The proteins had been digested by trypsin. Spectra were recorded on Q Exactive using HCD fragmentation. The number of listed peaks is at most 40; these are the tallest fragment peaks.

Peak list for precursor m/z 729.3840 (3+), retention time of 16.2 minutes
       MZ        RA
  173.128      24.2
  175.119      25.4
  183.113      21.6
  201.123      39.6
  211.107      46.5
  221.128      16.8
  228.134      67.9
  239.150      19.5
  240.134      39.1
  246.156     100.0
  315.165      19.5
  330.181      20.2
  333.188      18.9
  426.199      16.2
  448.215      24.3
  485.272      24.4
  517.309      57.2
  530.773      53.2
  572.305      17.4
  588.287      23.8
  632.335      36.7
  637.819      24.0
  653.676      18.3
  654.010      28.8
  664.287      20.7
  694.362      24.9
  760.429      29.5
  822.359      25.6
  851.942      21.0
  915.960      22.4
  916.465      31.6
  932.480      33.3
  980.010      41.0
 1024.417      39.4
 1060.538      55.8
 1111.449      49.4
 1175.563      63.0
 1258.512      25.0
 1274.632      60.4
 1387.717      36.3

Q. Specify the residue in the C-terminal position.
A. R, arginine.

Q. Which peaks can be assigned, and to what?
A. int(TV-CO) = 173.128 | y1 = 175.119 | int(TV-H2O) = 183.113 | int(TV) = 201.123 | b2-NH3 = 211.107 | b2 = 228.134 | int(NTV) = 315.165 | y3 = 333.188 | b4 = 485.272 | y5 = 517.309 | y11^2 = 530.773 | y12^2 = 588.287 | y6 = 632.335 | y13^2 = 637.819 | y19^3 = 653.676 | y19^3 isotope = 654.010 | y14^2 = 694.362 | y7 = 760.429 | y18^2 = 915.960 | y18^2 isotope = 916.465 | y9 = 932.480 | y19^2 = 980.010 | y11 = 1060.538 | y12 = 1175.563 | y13 = 1274.632 | y14 = 1387.717

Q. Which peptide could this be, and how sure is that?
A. {"VQKENTVIVDGAGDKDAIASR": 0.99}